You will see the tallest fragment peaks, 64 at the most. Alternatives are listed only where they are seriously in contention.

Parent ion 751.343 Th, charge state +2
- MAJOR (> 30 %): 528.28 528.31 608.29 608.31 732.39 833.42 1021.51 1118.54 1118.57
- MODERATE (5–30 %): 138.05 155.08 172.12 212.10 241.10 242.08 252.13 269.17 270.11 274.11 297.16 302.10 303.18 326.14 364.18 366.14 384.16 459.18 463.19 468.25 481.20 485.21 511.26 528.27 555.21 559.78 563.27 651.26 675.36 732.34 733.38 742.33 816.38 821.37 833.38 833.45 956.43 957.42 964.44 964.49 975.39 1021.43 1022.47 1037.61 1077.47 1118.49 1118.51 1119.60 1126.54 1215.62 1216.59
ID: GDGGPPGMTGFPGAAGR
Probability: 0.90
Mods: none | Formula: C63H96N20O21S | Matched intensity: 36% | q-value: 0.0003 | Neutral mass: 1500.671 Da
Matched peaks: internal GPP 252.13; internal PGAA 297.16; b5-H2O 366.14; b5 384.16; b6-H2O 463.19; b6 481.20; y6-NH3 511.26; y6 528.28; y12++ 559.78; y13++ 608.29; b8-H2O 651.26; y7 675.36; y8 732.39; parent-H2O++ 742.33; y9 833.42; y12 1118.54

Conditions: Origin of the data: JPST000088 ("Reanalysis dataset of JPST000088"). This sample is of Homo sapiens origin. Digestion: trypsin. Acquired on TripleTOF 5600.